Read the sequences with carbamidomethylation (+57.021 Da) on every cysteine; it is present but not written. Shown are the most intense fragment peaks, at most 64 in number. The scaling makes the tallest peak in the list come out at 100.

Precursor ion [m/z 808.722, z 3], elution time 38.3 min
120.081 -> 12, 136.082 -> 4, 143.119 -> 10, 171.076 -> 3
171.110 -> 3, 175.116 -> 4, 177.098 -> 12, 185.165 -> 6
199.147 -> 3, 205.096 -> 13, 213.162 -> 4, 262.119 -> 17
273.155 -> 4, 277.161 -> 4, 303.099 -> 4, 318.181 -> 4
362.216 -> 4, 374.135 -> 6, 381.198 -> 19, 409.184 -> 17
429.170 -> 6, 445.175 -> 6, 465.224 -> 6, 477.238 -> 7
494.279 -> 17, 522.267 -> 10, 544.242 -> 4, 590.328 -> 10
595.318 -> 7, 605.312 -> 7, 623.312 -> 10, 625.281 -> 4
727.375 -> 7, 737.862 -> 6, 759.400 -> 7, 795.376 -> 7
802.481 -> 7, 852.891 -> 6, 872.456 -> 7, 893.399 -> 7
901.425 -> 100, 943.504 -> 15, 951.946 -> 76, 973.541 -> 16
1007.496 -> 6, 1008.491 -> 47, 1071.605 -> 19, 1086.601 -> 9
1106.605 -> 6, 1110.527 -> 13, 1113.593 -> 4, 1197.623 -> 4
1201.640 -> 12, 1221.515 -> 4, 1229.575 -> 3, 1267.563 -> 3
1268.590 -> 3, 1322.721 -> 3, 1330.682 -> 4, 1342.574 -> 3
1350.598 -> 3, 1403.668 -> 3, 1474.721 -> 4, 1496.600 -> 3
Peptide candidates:
* GFGFITPDDGSEDLFVHQSSIR, probability 0.99
PTMs: none; Molecular formula: C108H158N28O36; Matched intensity: 63%; Residues whose order the peaks leave open: G1-F2, G10-S11, F15-V16, Q18-I21
Fragment annotation:
120.081 → F immonium
175.116 → y1
205.096 → b2
262.119 → b3
318.181 → internal GFI
409.184 → b4
522.267 → b5
590.328 → y5
595.318 → a6
605.312 → b6-H2O
623.312 → b6
727.375 → y6
737.862 → y13²⁺
795.376 → y14²⁺
852.891 → y15²⁺
901.425 → y16²⁺
951.946 → y17²⁺
973.541 → y8
1008.491 → y18²⁺
1086.601 → y9
1110.527 → y20²⁺
1201.640 → y10
1330.682 → y11
1474.721 → y13

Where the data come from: The sample analysed here came from Actinidia chinensis. Conditions of this sample: material: extracellular vesicles from pollen; treatment: germinated pollen; medium: germination medium (10% sucrose, boric acid, calcium nitrate). enzyme=trypsin. Spectra were acquired on TripleTOF 6600.